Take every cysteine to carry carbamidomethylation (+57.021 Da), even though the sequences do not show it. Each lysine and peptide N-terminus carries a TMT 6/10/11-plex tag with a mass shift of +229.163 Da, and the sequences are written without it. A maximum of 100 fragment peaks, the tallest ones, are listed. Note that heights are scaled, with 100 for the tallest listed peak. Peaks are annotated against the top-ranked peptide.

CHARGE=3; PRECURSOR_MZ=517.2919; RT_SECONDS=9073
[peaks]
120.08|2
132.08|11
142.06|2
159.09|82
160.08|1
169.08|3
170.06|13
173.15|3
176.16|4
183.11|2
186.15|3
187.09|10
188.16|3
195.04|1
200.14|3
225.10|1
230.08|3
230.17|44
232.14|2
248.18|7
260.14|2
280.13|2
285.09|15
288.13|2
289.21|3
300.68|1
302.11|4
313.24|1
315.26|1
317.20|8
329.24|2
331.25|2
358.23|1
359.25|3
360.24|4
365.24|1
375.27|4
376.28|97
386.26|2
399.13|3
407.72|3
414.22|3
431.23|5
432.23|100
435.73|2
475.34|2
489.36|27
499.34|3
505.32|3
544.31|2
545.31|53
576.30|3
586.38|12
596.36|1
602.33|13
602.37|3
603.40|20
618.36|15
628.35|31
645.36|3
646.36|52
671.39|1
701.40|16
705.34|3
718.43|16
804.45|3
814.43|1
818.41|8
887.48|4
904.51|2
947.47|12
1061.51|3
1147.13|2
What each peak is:
ion	m/z
y1 +K	376.28
y2 +L	489.36
y3 +N	603.40
y4 +D	718.43
y5 +W	904.51
b1 +S	317.20
b2 +D	432.23
b3 +L	545.31
b4 +T	646.36
b6 +WD	947.47
b7 +N	1061.51
y1-NH3	359.25
y3-NH3	586.38
y4-NH3	701.40
y5-NH3	887.48
b2-H2O	414.22
b4-H2O	628.35
b5-H2O	814.43
a1	289.21
a4	618.36
int. DN	230.08
int. TW-CO	260.14
int. TW	288.13
int. WD	302.11
imm(W)	159.09
tag ion	230.17
Proposed sequence: SDLTWDNLK
Reliability: 99%
Modified residues: only the fixed ones | Monoisotopic mass: 1548.8554 Da | Error: -1.0 ppm | Share of listed intensity explained: 78% | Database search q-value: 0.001 | Protein match: Serotransferrin (TF, P02787) | Species: Homo sapiens | Measured neutral mass: 1548.854 Da | Cleavage: one end was not made by the enzyme | Stretches of unproven order: none

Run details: The analysed material came from Homo sapiens. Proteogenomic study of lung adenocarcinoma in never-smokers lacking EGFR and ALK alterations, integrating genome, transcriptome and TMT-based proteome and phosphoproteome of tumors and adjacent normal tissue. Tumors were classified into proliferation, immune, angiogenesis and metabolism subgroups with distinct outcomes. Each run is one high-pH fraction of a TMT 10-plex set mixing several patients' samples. enzyme=trypsin. Setup: Q Exactive, HCD.